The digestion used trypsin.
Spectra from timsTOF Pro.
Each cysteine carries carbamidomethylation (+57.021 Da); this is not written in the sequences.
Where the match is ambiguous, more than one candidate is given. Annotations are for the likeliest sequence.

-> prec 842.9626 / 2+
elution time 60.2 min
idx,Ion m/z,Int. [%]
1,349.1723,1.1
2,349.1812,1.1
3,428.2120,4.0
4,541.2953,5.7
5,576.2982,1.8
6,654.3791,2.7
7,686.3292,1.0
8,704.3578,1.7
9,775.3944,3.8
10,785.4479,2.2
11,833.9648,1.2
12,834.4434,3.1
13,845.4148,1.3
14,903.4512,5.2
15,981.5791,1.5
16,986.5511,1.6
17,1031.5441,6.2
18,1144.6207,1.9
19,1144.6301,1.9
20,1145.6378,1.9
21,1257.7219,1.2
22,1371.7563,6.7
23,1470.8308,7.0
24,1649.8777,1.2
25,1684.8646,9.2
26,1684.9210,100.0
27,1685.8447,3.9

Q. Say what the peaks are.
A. 349.1723 (y3), 576.2982 (y5), 704.3578 (y6), 775.3944 (y7), 903.4512 (y8), 1031.5441 (y9), 1144.6301 (y10), 1257.7219 (y11), 1371.7563 (y12), 1470.8308 (y13), 785.4479 (y14++), 428.2120 (b4), 541.2953 (b5), 654.3791 (b6), 981.5791 (b9), 833.9648 (parent-H2O++), 834.4434 (parent-NH3++), 1684.9210 (parent), 1145.6378 (y10 iso1)

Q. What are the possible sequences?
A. DVVNILKQAQLNSDK (very strong)

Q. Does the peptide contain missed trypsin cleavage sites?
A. 1, on the C-terminal side of K7.